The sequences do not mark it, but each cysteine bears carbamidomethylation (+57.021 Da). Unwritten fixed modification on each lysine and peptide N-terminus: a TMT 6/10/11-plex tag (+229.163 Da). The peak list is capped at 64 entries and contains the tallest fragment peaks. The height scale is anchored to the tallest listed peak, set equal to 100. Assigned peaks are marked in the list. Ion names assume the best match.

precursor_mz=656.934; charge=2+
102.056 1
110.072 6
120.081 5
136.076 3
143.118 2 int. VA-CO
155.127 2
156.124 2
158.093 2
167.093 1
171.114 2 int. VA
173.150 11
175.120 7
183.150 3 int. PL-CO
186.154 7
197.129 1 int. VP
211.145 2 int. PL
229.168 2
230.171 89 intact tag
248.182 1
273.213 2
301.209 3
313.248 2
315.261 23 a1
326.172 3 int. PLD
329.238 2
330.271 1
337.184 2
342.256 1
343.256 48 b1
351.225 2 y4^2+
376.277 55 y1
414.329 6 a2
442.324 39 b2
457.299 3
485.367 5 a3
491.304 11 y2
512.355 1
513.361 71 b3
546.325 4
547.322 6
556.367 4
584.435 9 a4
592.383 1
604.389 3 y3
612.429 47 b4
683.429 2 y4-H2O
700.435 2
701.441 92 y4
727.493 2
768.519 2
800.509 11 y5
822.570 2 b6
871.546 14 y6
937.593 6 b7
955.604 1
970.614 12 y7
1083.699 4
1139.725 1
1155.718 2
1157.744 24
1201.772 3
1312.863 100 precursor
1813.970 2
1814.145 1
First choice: LVAVPLDK
Probability: 0.99
Calculated monoisotopic mass: 1311.8532 Da; Explained intensity: 84%; Backbone bonds with an ion: 7 of 7; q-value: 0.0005; Protein: Inorganic pyrophosphatase (ppa, Q0KDM7); Location: 106-113; Order taken from the database: none

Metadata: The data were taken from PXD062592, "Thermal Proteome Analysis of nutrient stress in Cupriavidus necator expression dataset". The biological source of the sample is Cupriavidus necator H16. Experimental condition: strain: H16; material: cells. Protein cleavage by trypsin. Acquisition instrument: Q Exactive. Fragment m/z values are singly charged equivalents where a charge could be assigned, and as recorded otherwise.